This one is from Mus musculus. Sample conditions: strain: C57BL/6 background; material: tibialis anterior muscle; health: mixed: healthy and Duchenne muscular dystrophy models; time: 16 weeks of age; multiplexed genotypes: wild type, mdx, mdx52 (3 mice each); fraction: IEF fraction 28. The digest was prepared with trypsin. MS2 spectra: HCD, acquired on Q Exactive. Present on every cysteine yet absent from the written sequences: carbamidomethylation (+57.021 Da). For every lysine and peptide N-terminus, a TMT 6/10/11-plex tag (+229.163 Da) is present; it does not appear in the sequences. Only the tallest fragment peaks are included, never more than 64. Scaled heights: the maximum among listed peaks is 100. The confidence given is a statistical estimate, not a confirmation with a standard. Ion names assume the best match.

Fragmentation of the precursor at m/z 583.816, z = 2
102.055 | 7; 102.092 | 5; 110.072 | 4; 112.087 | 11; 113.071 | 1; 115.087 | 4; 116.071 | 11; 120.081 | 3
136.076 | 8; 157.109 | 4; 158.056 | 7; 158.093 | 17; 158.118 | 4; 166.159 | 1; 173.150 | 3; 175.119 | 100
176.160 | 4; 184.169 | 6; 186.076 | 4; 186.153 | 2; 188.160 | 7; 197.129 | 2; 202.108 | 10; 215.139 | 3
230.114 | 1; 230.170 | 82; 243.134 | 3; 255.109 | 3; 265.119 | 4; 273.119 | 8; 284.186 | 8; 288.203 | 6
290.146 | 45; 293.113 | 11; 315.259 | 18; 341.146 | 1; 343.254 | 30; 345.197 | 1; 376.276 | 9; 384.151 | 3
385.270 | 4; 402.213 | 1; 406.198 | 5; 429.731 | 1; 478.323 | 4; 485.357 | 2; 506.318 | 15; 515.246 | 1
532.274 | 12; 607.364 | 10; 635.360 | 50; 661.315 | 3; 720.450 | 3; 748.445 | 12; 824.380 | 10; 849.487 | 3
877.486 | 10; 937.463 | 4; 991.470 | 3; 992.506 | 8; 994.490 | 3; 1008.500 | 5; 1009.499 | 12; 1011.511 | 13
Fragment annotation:
175.12	y1
290.15	y2
532.27	y4
661.32	y5
824.38	y6
343.25	b1
506.32	b2
635.36	b3
748.45	b4
877.49	b5
992.51	b6
157.11	y1-H2O
158.09	y1-NH3
273.12	y2-NH3
515.25	y4-NH3
315.26	a1
478.32	a2
607.36	a3
720.45	a4
849.49	a5
215.14	EI-CO internal
243.13	EI internal
265.12	YE-CO internal
293.11	YE internal
406.20	YEI internal
102.06	imm E
112.09	imm R-NH3
136.08	imm Y
230.17	tag ion
Peptide candidates:
1. IYEIEDR	high
PTMs: only the fixed ones
Formula: C49[13C]4H84N11[15N]O17
Intensity explained: 76%
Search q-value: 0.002
Protein match: Lysine-specific demethylase 2B (Kdm2b, Q6P1G2)
Measured neutral mass: 1165.617 Da